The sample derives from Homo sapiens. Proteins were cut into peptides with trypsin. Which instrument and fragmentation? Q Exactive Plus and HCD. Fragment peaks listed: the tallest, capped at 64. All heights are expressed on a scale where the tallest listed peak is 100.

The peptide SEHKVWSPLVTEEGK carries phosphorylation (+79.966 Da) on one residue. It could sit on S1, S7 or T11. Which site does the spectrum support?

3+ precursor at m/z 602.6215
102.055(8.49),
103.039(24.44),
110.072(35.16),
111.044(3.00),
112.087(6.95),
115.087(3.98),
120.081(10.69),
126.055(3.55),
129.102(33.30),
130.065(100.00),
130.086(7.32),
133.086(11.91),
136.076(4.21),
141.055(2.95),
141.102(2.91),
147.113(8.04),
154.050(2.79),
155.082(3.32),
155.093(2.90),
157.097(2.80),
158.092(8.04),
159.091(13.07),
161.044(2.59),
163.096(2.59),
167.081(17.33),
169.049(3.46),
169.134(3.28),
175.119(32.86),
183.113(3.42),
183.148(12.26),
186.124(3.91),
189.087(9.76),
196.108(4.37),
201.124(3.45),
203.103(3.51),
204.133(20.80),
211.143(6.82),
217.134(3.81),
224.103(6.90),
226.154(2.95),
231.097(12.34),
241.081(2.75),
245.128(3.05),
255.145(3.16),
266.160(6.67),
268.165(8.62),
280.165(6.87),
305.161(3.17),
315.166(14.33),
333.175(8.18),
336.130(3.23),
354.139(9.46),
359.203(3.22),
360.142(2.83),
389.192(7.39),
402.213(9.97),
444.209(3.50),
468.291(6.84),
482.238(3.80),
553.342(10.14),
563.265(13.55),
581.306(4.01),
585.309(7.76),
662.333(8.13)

The residue carrying it is S7: SEHKVWS[Phospho]PLVTEEGK. For y5 at 563.265 and y6 at 662.333, S7 gives a match and placement on T11 gives none. On the basis of b3 at 354.139, b4 at 482.238 and b5 at 581.306, the site that fits is S7, not S1.

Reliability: 99%
Ions assigned: 102.055 imm E; 110.072 imm H; 129.102 y1-H2O; 130.086 y1-NH3; 147.113 y1; 159.091 imm W; 186.124 y2-H2O; 189.087 a2; 204.133 y2; 315.166 y3-H2O; 333.175 y3; 336.130 b3-H2O; 354.139 b3; 360.142 internal TEE; 444.209 y4-H2O; 482.238 b4; 563.265 y5; 581.306 b5; 662.333 y6